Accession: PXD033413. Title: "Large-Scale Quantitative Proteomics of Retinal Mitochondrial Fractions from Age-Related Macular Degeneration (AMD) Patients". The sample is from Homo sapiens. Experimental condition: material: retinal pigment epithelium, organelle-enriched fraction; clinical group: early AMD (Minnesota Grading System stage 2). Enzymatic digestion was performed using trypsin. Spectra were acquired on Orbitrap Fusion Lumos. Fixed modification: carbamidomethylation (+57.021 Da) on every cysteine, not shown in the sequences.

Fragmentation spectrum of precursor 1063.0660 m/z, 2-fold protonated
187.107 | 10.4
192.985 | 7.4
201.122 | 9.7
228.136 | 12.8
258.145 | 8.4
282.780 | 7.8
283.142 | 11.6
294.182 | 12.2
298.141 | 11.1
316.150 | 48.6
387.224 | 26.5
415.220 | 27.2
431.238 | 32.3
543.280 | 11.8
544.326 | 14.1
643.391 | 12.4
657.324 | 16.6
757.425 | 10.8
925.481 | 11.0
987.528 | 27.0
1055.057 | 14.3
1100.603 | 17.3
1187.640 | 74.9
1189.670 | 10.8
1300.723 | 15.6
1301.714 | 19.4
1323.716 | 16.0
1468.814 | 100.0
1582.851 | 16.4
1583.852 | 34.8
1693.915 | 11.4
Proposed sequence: LSDVQNPAISITENVLHFK
Certainty: 99%
Close rivals: none in contention
Error: -1.9 ppm; Bond coverage: 14 of 18; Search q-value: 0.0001; Protein match: Very-long-chain (3R)-3-hydroxyacyl-CoA dehydratase 3 (HACD3, Q9P035); Observed mass: 2124.117 Da; Cleavage: one end was not made by the enzyme
Identified fragments:
m/z 201.122: b2
m/z 228.136: int. VQ
m/z 283.142: int. NPA
m/z 294.182: y2
m/z 298.141: b3-H2O
m/z 316.150: b3
m/z 387.224: a4
m/z 415.220: b4
m/z 431.238: y3
m/z 543.280: b5
m/z 544.326: y4
m/z 643.391: y5
m/z 657.324: b6
m/z 757.425: y6
m/z 987.528: y8
m/z 1100.603: y9
m/z 1187.640: y10
m/z 1300.723: y11
m/z 1468.814: y13
m/z 1582.851: y14
m/z 1693.915: y15-NH3